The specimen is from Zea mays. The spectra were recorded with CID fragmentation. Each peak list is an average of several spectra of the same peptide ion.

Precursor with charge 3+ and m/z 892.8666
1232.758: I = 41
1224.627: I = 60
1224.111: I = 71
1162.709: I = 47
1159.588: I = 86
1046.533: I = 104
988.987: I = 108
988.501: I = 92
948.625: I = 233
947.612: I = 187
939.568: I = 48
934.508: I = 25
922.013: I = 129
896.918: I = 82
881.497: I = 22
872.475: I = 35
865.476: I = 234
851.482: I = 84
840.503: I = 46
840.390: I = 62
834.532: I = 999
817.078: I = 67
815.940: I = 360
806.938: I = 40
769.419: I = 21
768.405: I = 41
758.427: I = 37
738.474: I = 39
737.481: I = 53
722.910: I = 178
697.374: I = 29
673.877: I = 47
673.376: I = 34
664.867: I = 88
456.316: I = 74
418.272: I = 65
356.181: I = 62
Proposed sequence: VLRPGGIFVASTFVADVIPPAIPVLK, 90%
Elemental formula: C129H210N30O31
Order not shown by the fragments: V1-F8, A10-F13, P20-I22, P23-K26
Annotation:
1232.758: I = 41 y12
1224.627: I = 60 unknown
1224.111: I = 71 unknown
1162.709: I = 47 unknown
1159.588: I = 86 unknown
1046.533: I = 104 unknown
988.987: I = 108 unknown
988.501: I = 92 unknown
948.625: I = 233 unknown
947.612: I = 187 y9
939.568: I = 48 b9
934.508: I = 25 unknown
922.013: I = 129 b18++
896.918: I = 82 unknown
881.497: I = 22 unknown
872.475: I = 35 unknown
865.476: I = 234 b17++
851.482: I = 84 unknown
840.503: I = 46 b8
840.390: I = 62 unknown
834.532: I = 999 y8
817.078: I = 67 unknown
815.940: I = 360 b16++
806.938: I = 40 b16-H2O++
769.419: I = 21 unknown
768.405: I = 41 unknown
758.427: I = 37 b15++
738.474: I = 39 y7 isotope
737.481: I = 53 y7
722.910: I = 178 b14++
697.374: I = 29 unknown
673.877: I = 47 b13++ isotope
673.376: I = 34 b13++
664.867: I = 88 b13-NH3++
456.316: I = 74 y4
418.272: I = 65 unknown
356.181: I = 62 unknown